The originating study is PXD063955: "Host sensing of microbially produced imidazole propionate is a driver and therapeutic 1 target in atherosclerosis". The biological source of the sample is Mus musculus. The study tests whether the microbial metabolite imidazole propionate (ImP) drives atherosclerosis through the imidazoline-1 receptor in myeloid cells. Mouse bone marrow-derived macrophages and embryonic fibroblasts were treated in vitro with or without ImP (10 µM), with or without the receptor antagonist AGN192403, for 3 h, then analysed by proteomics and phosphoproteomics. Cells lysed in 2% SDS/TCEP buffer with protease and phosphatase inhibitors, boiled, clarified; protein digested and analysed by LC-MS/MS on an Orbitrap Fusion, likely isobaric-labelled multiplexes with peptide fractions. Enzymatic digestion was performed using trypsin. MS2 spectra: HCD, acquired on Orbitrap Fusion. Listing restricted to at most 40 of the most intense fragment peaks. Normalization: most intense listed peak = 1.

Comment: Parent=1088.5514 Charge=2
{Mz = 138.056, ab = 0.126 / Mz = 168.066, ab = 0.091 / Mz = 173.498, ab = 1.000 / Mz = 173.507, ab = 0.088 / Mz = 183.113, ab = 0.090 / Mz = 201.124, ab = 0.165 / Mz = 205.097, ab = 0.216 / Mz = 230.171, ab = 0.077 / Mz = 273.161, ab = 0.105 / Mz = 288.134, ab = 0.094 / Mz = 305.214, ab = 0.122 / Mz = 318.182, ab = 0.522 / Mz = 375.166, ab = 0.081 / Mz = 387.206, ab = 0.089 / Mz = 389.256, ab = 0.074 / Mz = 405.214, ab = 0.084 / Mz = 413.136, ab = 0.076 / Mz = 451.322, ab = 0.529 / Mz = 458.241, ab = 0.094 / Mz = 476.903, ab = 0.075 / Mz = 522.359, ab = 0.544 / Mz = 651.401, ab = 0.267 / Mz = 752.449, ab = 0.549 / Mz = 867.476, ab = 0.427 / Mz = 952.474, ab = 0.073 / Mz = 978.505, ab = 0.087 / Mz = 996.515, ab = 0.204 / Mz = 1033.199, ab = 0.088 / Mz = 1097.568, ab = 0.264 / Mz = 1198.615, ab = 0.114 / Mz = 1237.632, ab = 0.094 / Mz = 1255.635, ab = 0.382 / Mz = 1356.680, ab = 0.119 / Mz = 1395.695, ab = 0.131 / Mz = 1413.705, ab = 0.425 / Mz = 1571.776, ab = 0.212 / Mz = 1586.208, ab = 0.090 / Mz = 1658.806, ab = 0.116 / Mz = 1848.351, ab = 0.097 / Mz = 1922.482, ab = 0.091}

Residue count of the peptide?
19 residues in total.

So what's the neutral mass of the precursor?
M = (m/z − 1.00728) × 2 = 2175.088 Da.

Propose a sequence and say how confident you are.
FGIVTSSAGTGTTEDTEAK[+304.2071]
Conf.: firm, 99%

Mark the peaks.
451.322 -> y1 | 522.359 -> y2 | 651.401 -> y3 | 752.449 -> y4 | 867.476 -> y5 | 996.515 -> y6 | 1097.568 -> y7 | 1198.615 -> y8 | 1255.635 -> y9 | 1356.680 -> y10 | 1413.705 -> y11 | 1571.776 -> y13 | 1658.806 -> y14 | 205.097 -> b2 | 318.182 -> b3 | 1237.632 -> y9-H2O | 1395.695 -> y11-H2O | 183.113 -> int. VT-H2O | 201.124 -> int. VT | 305.214 -> cleaved tag